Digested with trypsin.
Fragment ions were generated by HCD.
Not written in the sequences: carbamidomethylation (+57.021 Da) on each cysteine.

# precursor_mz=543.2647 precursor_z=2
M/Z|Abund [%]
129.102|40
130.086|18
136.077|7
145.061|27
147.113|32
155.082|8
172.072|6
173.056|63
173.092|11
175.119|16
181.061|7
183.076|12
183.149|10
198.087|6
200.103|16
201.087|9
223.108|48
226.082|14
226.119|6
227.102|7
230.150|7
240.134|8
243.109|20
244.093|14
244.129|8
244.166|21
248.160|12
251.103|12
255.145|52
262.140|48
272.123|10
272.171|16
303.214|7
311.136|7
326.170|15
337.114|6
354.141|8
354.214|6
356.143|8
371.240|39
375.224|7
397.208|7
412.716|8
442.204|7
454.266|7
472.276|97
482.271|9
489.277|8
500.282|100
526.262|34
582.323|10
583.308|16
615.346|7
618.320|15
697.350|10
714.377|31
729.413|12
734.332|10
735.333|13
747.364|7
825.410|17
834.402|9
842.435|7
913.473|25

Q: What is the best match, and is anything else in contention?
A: [+43.0058]-EAQNQPIDK
P(correct): 0.99
Lower-ranked matches: nothing close

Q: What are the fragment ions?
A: 129.10: y1-H2O, 130.09: y1-NH3, 145.06: a1, 147.11: y1, 173.06: b1, 200.10: int AQ, 226.08: b2-H2O, 226.12: int QP, 243.11: int QN, 244.09: b2, 244.13: y2-H2O, 262.14: y2, 326.17: int PID, 354.14: b3-H2O, 375.22: y3, 412.72: y7-H2O 2+, 442.20: int AQNQ, 454.27: y4-H2O, 472.28: y4, 582.32: y5-H2O, 583.31: y5-NH3, 697.35: y6-NH3, 714.38: y6, 825.41: y7-NH3, 842.44: y7, 913.47: y8

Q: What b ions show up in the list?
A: b1 and b2.